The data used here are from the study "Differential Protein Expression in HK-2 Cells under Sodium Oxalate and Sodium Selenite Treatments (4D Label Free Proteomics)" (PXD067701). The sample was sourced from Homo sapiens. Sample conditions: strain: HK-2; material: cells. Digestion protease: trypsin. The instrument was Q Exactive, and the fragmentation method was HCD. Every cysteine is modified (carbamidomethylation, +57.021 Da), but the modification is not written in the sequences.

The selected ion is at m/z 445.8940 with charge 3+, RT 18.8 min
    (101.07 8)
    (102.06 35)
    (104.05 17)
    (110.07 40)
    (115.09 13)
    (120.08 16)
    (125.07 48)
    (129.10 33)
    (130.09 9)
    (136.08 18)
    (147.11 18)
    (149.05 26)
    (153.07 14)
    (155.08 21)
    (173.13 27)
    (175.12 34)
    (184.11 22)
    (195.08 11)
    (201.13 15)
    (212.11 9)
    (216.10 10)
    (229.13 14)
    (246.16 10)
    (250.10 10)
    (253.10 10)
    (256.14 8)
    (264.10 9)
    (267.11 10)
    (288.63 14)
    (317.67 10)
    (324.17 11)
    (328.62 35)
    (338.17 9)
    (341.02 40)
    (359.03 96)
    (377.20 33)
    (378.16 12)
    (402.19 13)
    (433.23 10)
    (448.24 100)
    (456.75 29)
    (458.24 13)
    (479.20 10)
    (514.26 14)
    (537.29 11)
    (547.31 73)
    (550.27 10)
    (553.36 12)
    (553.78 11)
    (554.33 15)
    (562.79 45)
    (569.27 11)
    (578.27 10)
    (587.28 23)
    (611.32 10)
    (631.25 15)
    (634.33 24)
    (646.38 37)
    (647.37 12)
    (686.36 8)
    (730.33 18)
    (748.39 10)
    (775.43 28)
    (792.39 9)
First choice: NPPDHEVVAMAR - 99%
Modifications: none | Formula: C56H90N18O18S | Monoisotopic mass: 1334.6401 Da | Precursor error: +15.0 ppm | Matched intensity: 44% | Cleavages seen: 11 of 11 | Observed mass: 1334.660 Da
Fragment ions:
175.12 → y1
246.16 → y2
377.20 → y3
448.24 → y4
547.31 → y5
646.38 → y6
775.43 → y7
456.75 → y8++
514.26 → y9++
562.79 → y10++
611.32 → y11++
212.11 → b2
229.13 → y2-NH3
553.78 → y10-H2O++
195.08 → b2-NH3
184.11 → a2
479.20 → int(PDHE)
578.27 → int(PDHEV)
102.06 → Imm-E
104.05 → Imm-M
110.07 → Imm-H